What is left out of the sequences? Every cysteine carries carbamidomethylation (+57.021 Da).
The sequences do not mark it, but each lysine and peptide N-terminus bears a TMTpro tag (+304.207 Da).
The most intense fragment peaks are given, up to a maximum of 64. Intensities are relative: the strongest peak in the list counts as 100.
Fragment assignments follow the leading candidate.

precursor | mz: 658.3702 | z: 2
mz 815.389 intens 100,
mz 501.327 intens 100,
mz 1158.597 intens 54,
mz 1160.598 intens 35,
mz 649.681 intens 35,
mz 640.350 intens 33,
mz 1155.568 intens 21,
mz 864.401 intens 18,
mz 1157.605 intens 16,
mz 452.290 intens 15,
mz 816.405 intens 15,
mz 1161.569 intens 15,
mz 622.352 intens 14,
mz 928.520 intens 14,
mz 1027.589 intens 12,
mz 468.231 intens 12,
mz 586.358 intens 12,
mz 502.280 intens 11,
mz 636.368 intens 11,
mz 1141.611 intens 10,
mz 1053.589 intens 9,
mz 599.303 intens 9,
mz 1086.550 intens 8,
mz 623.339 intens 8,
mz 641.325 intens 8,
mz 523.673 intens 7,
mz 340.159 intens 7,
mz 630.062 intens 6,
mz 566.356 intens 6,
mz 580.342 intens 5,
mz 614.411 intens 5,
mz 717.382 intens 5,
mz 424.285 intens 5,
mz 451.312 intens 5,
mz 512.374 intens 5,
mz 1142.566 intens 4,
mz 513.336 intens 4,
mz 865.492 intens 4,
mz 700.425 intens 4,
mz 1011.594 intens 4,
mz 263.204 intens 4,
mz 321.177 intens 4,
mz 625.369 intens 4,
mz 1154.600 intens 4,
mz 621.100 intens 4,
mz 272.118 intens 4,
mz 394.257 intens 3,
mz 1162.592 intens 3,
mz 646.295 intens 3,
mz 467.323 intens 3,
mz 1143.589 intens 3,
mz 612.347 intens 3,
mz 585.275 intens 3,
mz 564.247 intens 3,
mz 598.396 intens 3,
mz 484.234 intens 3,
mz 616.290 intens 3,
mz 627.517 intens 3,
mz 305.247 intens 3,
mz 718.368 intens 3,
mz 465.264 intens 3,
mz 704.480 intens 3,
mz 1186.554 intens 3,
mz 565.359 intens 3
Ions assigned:
501.327  y4
717.382  y6
452.290  b1
700.425  b3
928.520  b5
1027.589  b6
1141.611  b7
599.303  y5-NH3
424.285  a1
First choice: FFTDLVNR, very strong, 99%
Modifications: only the fixed ones
Calculated mass: 1314.7257 Da
Error: +0.1 ppm
Intensity explained: 23%
Backbone bonds with an ion: 7 of 7
Source protein: Zinc finger C3H1 domain-containing protein (ZFC3H1, O60293)
Position in protein: 1808-1815
Organism: Homo sapiens
Observed mass: 1314.726 Da

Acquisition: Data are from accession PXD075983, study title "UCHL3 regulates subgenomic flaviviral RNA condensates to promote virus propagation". The biological material was derived from Homo sapiens. Recorded for this sample: strain: HEK293; material: streptavidin pulldown of cell lysate; extract: biotinylated proteins (BASU proximity labelling, streptavidin enrichment); mixed conditions: ZIKV sfRNA-BoxB or control RNA motif, Zika virus or mock infection. The protease used was trypsin. Peptides were fragmented with CID and the spectra were recorded on Q Exactive HF.